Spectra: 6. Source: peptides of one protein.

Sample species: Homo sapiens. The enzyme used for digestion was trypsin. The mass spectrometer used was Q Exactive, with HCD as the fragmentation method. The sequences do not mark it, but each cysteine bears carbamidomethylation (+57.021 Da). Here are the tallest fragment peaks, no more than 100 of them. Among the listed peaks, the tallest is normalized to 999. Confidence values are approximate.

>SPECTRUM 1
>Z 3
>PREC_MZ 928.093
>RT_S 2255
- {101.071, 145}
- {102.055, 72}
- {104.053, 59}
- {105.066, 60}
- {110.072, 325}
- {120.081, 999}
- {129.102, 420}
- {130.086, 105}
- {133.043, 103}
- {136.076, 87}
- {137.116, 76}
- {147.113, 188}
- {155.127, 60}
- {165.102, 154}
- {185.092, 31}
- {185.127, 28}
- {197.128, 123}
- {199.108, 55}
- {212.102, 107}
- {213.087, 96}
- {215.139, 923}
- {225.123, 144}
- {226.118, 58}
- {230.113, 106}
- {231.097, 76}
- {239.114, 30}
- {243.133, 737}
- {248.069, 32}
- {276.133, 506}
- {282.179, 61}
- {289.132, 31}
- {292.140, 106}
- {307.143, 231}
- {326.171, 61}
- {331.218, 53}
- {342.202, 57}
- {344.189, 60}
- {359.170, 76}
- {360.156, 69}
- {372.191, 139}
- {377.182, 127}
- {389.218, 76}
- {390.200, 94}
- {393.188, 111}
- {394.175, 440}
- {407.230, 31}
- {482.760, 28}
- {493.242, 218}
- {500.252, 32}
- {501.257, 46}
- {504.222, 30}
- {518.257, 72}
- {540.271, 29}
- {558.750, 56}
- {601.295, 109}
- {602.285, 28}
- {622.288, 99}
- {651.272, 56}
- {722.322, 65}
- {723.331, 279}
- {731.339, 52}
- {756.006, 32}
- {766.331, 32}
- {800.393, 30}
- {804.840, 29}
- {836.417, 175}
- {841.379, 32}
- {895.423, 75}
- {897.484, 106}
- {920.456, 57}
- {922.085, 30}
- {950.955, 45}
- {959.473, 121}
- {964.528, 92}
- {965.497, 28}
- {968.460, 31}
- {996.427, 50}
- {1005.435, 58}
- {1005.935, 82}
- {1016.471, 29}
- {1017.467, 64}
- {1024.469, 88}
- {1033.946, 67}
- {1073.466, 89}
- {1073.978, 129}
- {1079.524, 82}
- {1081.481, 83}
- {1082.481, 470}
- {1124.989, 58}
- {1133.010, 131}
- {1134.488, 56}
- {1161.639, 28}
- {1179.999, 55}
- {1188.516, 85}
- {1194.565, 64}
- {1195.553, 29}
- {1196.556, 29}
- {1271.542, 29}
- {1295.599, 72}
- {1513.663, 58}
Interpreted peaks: Imm-Q (101.071), a(1) (102.055), Imm-M (104.053), Imm-H (110.072), Imm-F (120.081), y(1)-H2O (129.102), y(1)-NH3 (130.086), Imm-C(cam) (133.043), y(1) (147.113), int(TP) (199.108), int(QT-H2O) (212.102), int(TE-H2O) (213.087), a(2) (215.139), b(2)-H2O (225.123), int(QT) (230.113), int(TE) (231.097), int(HT) (239.114), b(2) (243.133), int(SC) (248.069), int(FQ) (276.133), y(2)-H2O (289.132), int(PGH) (292.140), y(2) (307.143), int(FQT-H2O) (359.170), b(3)-H2O (372.191), int(FQT) (377.182), int(LFQ) (389.218), b(3) (390.200), int(TPGH) (393.188), y(3) (394.175), y(8) 2+ (482.760), y(4) (493.242), b(4)-H2O (500.252), b(4) (518.257), y(9) 2+ (540.271), b(5)-H2O (601.295), b(5)-NH3 (602.285), y(5) (622.288), int(PGHTEE) (651.272), y(6) (723.331), y(7) (836.417), p-H2O 3+ (922.085), y(8) (964.528), y(17)-H2O 2+ (996.427), y(17) 2+ (1005.435), y(17) 2+ isotope (1005.935), y(18) 2+ (1033.946), y(19)-H2O 2+ (1073.466), y(19)-NH3 2+ (1073.978), y(9) (1079.524), y(19) 2+ (1082.481), y(20) 2+ (1133.010), y(21)-NH3 2+ (1188.516), y(10) (1194.565), y(11) (1295.599), y(13) (1513.663)
Leading candidate: ELFQTPGHTEESMTDDKITEVSCK (secure)

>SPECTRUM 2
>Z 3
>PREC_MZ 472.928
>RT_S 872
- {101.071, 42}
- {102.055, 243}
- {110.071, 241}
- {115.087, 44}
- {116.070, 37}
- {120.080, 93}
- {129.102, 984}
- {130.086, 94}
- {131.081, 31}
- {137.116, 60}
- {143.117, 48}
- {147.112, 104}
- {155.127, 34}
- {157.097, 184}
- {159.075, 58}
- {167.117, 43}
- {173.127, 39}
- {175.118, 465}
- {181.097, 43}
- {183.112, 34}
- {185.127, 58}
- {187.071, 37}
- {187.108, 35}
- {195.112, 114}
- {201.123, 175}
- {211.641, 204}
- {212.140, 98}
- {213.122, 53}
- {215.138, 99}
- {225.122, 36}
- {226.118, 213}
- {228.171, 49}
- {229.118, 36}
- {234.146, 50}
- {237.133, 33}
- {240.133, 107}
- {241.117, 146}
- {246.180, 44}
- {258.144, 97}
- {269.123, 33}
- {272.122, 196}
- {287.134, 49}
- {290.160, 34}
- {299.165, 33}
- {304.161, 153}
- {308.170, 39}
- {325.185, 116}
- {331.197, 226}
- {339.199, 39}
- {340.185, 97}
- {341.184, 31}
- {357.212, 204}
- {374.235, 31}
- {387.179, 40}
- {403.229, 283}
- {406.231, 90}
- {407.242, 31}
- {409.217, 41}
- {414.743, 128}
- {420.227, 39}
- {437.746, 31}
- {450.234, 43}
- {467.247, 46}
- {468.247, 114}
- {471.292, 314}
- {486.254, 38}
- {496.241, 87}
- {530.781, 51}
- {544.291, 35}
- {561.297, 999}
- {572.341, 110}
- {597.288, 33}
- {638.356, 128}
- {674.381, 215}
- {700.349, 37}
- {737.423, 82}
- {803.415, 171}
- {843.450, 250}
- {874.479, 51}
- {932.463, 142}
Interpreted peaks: Imm-E (102.055), y(1) (175.118), b(2)-H2O (240.133), b(2)-NH3 (241.117), b(2) (258.144), y(2)-NH3 (287.134), b(5)-NH3 2+ (299.165), y(2) (304.161), b(3)-H2O (339.199), b(3)-NH3 (340.185), b(3) (357.212), y(3) (403.229), b(7)-NH3 2+ (420.227), p-NH3 3+ (467.247), int(EVKE) (486.254), y(9) 2+ (530.781), y(5) (561.297), y(6) (674.381), y(7) (803.415), y(8) (932.463)
Leading candidate: KEVKEELSAVER (secure)

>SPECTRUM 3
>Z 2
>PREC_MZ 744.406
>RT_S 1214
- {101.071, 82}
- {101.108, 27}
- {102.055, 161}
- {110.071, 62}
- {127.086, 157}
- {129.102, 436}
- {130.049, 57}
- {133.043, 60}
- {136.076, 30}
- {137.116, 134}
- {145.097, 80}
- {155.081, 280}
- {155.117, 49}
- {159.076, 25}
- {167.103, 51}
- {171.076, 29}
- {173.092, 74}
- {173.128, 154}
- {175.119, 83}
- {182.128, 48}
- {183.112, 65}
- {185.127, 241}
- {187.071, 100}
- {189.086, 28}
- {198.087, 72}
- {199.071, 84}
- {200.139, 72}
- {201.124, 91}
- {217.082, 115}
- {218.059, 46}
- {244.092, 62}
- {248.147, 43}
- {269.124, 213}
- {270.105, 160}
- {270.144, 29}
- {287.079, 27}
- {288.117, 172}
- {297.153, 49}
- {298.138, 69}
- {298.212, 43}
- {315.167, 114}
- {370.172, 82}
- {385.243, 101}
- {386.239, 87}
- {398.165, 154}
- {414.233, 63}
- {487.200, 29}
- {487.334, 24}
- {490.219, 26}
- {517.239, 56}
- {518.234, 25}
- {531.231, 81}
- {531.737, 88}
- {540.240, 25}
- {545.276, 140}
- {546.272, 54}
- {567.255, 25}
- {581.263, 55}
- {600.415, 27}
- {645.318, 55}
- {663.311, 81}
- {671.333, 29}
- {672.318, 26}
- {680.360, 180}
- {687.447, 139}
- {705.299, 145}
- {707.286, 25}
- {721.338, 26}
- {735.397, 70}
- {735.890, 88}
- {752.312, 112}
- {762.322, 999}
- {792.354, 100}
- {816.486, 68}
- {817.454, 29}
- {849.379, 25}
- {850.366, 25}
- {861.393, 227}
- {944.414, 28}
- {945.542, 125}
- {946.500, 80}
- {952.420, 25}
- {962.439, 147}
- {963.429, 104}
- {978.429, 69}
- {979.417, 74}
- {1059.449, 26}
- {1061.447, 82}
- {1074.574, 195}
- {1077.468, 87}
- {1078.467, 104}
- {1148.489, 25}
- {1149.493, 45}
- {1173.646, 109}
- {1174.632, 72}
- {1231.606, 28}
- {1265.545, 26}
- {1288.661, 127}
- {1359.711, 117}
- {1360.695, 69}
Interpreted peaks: a(1) (101.108), Imm-E (102.055), y(1)-H2O (129.102), b(2)-H2O (182.128), b(2)-NH3 (183.112), b(2) (200.139), b(3)-H2O (297.153), b(3)-NH3 (298.138), b(3) (315.167), a(4) (386.239), b(4) (414.233), y(4) (487.334), y(5) (600.415), b(6) (672.318), y(12) 2+ (680.360), y(6) (687.447), p-H2O 2+ (735.397), p-NH3 2+ (735.890), y(7) (816.486), y(8) (945.542), y(9) (1074.574), y(10) (1173.646), y(11) (1288.661), y(12) (1359.711)
Leading candidate: KADVEEESLALRK (secure)

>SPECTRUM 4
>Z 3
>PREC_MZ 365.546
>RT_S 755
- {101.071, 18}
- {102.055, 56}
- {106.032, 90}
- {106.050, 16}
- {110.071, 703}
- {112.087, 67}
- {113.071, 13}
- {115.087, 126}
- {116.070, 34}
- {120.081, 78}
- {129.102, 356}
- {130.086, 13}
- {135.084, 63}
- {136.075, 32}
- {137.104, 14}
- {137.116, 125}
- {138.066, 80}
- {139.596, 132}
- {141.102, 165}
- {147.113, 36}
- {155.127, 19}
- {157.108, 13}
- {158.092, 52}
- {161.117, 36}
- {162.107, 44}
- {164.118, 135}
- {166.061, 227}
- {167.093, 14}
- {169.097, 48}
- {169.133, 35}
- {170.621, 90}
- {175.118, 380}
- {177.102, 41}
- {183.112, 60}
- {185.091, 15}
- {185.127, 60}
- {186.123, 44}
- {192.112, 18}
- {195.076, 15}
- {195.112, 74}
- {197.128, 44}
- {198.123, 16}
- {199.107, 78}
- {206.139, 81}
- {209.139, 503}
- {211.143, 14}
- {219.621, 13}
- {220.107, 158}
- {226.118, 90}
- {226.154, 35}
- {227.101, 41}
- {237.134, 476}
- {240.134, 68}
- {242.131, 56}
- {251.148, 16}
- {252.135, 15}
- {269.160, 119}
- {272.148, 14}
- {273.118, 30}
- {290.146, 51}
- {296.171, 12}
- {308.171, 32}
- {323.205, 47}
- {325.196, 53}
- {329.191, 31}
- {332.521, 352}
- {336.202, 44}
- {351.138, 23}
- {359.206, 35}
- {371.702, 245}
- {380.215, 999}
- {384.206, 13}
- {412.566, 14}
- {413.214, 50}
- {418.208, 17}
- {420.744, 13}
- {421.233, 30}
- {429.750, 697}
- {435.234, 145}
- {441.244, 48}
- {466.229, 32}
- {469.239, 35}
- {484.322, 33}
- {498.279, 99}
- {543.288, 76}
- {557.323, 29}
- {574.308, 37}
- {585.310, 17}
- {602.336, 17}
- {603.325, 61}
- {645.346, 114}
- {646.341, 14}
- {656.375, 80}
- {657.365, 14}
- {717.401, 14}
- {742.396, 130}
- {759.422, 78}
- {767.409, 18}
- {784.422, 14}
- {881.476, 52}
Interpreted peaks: Imm-H (110.071), Imm-R-NH3 (112.087), Imm-Y (136.075), int(PA-CO) (141.102), y(1)-H2O (157.108), y(1)-NH3 (158.092), int(PA) (169.097), int(VP-CO) (169.133), y(1) (175.118), int(VP) (197.128), a(2) (209.139), b(2) (237.134), y(4) 2+ (296.171), int(PAR) (325.196), y(8) 3+ (332.521), b(3) (336.202), y(6)-NH3 2+ (371.702), y(6) 2+ (380.215), y(3)-NH3 (418.208), y(7)-NH3 2+ (421.233), y(7) 2+ (429.750), y(3) (435.234), y(8) 2+ (498.279), y(4)-NH3 (574.308), int(PARPY) (585.310), y(5)-NH3 (645.346), y(6)-NH3 (742.396), y(6) (759.422)
Leading candidate: VHVPARPYR (secure)

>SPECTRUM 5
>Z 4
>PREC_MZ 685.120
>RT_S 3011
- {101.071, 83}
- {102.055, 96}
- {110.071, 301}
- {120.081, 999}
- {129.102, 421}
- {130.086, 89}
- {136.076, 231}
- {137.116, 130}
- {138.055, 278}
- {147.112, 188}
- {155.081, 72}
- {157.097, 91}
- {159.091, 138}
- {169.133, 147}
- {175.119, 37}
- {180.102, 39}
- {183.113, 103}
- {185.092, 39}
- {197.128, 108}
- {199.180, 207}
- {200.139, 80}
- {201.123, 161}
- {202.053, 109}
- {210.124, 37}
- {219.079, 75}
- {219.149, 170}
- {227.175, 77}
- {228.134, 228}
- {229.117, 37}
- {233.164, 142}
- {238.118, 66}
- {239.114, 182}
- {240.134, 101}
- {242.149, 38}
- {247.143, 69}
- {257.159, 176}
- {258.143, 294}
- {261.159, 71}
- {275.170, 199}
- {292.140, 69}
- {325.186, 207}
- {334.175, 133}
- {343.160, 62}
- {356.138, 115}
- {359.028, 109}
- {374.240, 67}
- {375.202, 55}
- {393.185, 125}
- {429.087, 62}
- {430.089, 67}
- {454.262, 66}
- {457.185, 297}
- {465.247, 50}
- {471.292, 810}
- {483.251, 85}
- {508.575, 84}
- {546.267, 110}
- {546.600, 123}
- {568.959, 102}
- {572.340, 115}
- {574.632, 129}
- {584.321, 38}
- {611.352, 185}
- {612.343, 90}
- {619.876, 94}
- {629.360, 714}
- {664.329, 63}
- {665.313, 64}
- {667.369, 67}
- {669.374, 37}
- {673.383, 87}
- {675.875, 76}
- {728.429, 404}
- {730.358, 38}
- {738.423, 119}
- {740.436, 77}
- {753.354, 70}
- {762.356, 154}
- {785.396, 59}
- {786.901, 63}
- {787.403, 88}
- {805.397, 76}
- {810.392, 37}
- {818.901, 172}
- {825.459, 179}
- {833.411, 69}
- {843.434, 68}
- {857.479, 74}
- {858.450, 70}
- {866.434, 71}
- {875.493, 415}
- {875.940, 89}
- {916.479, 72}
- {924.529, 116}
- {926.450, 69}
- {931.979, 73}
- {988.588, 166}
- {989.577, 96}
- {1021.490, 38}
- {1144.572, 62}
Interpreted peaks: Imm-Q (101.071), Imm-E (102.055), Imm-H (110.071), Imm-F (120.081), y(1)-H2O (129.102), y(1)-NH3 (130.086), y(1) (147.112), b(2)-CH4SO (155.081), int(VG) (157.097), int(PV-CO) (169.133), int(PS) (185.092), int(PV) (197.128), int(II-CO) (199.180), int(VQ-CO) (200.139), int(DI-CO) (201.123), b(2) (219.079), int(FV-CO) (219.149), int(II) (227.175), int(VQ) (228.134), int(DI) (229.117), int(IF-CO) (233.164), int(HT) (239.114), int(FV) (247.143), y(2)-H2O (257.159), y(2)-NH3 (258.143), int(IF) (261.159), y(2) (275.170), b(3)-CH4SO (292.140), int(PVQ) (325.186), b(3) (356.138), y(3) (374.240), b(4)-CH4SO (393.185), y(4)-NH3 (454.262), b(4) (457.185), y(4) (471.292), b(9) 2+ (483.251), b(14) 3+ (508.575), b(15) 3+ (546.267), b(15) 3+ isotope (546.600), y(5) (572.340), y(6)-H2O (611.352), y(6) (629.360), b(6)-NH3 (665.313), y(7) (728.429), b(14)-H2O 2+ (753.354), b(14) 2+ (762.356), b(15)-NH3 2+ (810.392), b(15) 2+ (818.901), y(8)-H2O (857.479), y(8) (875.493), b(17) 2+ (931.979), y(9) (988.588)
Leading candidate: AM(+15.99)HTPKPSVGEEKDIIIFVGTPVQK (secure)

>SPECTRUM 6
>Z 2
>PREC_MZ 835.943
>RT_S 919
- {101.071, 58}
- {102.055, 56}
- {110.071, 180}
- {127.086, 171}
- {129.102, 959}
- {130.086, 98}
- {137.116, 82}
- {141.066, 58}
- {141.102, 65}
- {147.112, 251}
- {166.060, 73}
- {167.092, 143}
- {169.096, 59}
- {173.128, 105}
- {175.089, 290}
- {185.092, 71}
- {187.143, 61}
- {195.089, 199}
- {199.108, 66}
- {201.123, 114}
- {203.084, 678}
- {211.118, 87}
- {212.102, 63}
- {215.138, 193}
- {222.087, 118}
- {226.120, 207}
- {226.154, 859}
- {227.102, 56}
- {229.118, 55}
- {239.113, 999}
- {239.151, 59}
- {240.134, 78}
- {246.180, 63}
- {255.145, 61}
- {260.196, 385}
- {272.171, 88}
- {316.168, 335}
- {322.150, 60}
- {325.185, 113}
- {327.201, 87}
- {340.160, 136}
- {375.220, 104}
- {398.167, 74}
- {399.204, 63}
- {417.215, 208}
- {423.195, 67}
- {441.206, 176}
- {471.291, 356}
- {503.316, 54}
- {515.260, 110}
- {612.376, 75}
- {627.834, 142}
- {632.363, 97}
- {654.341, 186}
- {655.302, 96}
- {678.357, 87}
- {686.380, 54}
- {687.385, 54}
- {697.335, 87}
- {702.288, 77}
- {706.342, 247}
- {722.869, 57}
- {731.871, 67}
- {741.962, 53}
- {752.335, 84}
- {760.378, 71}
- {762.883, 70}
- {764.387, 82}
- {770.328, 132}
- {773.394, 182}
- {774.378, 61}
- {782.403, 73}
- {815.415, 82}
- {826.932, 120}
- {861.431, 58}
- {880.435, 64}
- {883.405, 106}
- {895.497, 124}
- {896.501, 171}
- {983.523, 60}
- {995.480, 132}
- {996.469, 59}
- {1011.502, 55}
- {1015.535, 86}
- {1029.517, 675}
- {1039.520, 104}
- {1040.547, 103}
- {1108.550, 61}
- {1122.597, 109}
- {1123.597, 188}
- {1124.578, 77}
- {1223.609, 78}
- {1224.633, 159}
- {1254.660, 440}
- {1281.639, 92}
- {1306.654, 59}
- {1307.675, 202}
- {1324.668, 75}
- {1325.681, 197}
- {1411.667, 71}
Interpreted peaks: Imm-E (102.055), y(1)-H2O (129.102), y(1)-NH3 (130.086), y(1) (147.112), a(2) (175.089), b(2) (203.084), int(PAG) (226.120), y(2) (260.196), b(3) (316.168), int(TPK) (327.201), y(3) (375.220), int(PAGGD) (398.167), b(4)-H2O (399.204), b(4) (417.215), y(4) (503.316), y(10) 2+ (515.260), y(12) 2+ (627.834), y(5) (632.363), y(13) 2+ (678.357), b(14)-H2O 2+ (697.335), b(14) 2+ (706.342), b(15) 2+ (762.883), p-H2O 2+ (826.932), y(8) (861.431), y(10)-H2O (1011.502), y(10) (1029.517), b(11) (1039.520), y(12) (1254.660), b(14) (1411.667)
Leading candidate: AMLTPKPAGGDEKDIK (secure)

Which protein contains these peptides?
Proliferation marker protein Ki-67 (MKI67, P46013).